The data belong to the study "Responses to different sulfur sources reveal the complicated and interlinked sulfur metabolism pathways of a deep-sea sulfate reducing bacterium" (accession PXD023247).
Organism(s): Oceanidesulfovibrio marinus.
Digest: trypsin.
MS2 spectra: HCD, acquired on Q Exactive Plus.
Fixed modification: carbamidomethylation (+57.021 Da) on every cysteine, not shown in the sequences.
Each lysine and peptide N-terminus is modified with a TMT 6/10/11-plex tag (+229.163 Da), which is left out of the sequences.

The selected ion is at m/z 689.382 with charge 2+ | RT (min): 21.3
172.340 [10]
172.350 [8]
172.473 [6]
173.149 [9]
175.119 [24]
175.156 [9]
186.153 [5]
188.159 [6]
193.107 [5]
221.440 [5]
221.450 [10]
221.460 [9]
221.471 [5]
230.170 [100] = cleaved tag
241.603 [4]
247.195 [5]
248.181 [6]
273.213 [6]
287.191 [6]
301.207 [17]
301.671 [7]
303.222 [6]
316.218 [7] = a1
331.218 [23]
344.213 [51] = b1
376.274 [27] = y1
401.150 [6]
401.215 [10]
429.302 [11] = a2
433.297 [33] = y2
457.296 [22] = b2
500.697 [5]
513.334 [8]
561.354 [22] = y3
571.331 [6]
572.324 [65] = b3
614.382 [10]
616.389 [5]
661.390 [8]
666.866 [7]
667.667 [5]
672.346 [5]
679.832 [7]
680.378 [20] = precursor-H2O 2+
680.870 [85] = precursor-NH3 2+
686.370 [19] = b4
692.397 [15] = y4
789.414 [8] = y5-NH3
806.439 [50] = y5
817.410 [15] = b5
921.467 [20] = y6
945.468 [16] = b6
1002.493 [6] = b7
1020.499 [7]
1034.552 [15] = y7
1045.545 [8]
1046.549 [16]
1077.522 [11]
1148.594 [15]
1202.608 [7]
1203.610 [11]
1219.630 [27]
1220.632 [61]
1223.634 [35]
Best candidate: NLN[Deamidated]NMQGK
Probability: 99%
Mods: deamidation on N3
Formula: C52[13C]8H102N14[15N]2O18S
Theoretical neutral mass: 1376.7488 Da
Matched intensity: 56%
Cleavages seen: 7 of 7
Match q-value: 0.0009
Protein match: Uncharacterized protein (DQK91_02230, A0A6P1ZN31)
Residues: 98-105
Protein's organism: Oceanidesulfovibrio marinus
Order taken from the database: none